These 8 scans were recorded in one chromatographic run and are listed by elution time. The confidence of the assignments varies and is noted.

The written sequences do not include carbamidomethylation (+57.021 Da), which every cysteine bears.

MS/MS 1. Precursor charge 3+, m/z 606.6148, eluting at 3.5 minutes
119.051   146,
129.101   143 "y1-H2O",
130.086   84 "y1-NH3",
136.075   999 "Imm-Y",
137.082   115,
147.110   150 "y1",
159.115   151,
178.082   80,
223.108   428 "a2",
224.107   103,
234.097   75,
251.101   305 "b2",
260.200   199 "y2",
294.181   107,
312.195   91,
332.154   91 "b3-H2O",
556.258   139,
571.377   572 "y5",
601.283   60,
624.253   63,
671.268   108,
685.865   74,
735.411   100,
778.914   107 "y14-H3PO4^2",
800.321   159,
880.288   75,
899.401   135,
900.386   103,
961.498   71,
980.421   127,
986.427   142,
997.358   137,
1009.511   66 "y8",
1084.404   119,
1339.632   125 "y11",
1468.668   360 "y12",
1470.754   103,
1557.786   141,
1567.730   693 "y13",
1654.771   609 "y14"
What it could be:
1. YSVEDSQRS[Phospho]DPTLLK [0.80]
2. YSVEDS[Phospho]QRSDPTLLK [0.15]
The peaks do not settle the modification site.

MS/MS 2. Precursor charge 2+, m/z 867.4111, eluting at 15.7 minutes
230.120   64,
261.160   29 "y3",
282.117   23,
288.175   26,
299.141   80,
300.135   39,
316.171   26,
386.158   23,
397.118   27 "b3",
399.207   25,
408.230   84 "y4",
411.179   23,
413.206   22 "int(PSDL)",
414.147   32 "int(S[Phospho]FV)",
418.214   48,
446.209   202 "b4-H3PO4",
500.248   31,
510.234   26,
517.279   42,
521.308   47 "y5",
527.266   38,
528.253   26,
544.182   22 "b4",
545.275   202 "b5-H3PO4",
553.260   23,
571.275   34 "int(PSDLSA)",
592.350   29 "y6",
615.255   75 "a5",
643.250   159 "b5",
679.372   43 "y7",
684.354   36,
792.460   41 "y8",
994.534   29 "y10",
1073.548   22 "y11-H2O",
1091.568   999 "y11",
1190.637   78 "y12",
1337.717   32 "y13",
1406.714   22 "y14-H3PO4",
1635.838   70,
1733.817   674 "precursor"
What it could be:
1. TQS[Phospho]FVPSDLSAIFGGK [0.85]
2. T[Phospho]QSFVPSDLSAIFGGK [0.15]
The peaks do not settle the modification site.
Precursor mass error: +0.2 ppm
Intensity explained: 81%

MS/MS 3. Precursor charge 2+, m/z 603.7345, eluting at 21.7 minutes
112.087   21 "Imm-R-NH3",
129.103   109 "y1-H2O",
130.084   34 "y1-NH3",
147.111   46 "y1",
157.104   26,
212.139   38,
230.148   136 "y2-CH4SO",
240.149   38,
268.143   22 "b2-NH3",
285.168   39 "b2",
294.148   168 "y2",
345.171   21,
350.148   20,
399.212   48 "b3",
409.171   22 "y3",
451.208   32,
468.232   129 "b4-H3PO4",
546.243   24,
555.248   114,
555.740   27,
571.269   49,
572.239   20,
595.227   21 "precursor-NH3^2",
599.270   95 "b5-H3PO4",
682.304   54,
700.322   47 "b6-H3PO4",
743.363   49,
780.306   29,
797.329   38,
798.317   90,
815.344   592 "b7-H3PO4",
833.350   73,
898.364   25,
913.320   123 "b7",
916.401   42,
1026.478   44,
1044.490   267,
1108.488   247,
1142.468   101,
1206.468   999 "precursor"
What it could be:
1. RQNS[Phospho]MTDM[Oxidation]K [0.98]
Precursor mass error: -2.1 ppm
Intensity explained: 64%

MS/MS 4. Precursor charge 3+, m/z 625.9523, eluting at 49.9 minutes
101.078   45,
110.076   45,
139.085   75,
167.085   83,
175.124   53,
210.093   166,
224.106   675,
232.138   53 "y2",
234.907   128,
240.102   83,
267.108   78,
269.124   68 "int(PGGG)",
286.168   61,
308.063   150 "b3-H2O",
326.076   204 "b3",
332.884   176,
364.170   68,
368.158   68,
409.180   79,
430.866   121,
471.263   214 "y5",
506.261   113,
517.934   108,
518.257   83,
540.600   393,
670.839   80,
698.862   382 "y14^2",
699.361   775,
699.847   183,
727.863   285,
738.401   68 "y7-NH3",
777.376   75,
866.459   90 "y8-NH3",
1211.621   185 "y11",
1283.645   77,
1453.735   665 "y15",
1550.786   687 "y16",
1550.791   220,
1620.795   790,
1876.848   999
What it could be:
1. ASS[Phospho]PGGGAAEQQQRPAAGR [0.70]
2. AS[Phospho]SPGGGAAEQQQRPAAGR [0.20]
The peaks do not settle the modification site.

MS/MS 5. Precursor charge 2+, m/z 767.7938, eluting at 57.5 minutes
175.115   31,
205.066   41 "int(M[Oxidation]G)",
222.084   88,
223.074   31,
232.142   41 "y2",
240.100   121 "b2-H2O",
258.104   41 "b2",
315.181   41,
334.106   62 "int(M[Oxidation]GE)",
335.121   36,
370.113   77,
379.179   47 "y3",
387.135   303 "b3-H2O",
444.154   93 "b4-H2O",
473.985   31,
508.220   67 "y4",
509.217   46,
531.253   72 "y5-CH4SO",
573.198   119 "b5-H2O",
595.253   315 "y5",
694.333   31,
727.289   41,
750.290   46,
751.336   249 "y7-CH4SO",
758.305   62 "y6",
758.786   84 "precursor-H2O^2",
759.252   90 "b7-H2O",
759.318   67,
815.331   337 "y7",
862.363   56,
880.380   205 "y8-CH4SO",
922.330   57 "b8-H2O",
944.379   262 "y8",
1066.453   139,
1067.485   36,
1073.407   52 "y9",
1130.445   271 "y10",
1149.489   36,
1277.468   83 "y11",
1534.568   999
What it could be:
1. EQM[Oxidation]GEEGYSEM[Oxidation]GR [0.99]
Precursor mass error: +1.2 ppm
Intensity explained: 63%

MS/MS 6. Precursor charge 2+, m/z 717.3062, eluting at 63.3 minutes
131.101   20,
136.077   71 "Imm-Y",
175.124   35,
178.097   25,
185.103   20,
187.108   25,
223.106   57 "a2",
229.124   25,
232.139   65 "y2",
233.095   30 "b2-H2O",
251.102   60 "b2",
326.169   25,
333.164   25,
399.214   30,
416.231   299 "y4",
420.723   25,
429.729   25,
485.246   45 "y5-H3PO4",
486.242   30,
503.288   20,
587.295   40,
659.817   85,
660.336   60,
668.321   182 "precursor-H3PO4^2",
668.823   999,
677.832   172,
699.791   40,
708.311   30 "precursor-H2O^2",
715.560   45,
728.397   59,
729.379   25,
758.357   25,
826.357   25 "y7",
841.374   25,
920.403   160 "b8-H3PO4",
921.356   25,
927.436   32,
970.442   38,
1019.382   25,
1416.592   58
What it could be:
1. YSVEESRS[Phospho]PSGR [0.85]
2. none of these [0.15]
Precursor mass error: -0.4 ppm
Intensity explained: 33%

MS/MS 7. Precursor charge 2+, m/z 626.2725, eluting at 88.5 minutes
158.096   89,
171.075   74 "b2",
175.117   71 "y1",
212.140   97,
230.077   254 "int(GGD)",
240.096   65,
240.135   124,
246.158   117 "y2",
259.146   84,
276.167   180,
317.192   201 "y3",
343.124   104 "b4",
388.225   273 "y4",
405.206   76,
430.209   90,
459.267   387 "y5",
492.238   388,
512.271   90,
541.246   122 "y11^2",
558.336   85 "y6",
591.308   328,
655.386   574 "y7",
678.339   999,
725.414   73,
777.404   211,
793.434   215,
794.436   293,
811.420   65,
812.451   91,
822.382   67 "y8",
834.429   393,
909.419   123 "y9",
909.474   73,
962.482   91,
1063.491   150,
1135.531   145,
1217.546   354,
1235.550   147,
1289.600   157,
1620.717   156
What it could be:
1. [Acetyl]-AGGDSS[Phospho]PVAAAAR [0.95]
Precursor mass error: +1.0 ppm
Intensity explained: 32%

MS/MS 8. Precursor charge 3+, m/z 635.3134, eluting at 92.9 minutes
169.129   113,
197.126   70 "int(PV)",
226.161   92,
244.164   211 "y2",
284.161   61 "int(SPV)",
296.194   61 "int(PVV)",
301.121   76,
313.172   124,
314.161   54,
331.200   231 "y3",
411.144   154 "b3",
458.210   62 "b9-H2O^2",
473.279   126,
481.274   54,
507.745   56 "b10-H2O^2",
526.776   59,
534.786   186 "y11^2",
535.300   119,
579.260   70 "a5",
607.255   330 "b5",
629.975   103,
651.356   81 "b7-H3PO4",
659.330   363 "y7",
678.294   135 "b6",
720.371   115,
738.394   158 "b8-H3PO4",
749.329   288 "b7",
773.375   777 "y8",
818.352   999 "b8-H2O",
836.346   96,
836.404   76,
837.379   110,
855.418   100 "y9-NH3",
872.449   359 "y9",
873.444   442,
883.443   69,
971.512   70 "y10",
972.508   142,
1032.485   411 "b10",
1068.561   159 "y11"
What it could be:
1. SRS[Phospho]PVAASPVVNGEAASPK [0.80]
2. S[Phospho]RSPVAASPVVNGEAASPK [0.15]
The peaks do not settle the modification site.

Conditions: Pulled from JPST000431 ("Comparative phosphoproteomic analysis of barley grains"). Recorded for this sample: organism: Hordeum vulgare; material: seed embryo; extract: phosphopeptide enrichment (HAMMOC). The digestion used trypsin. MS/MS acquired on TripleTOF 5600.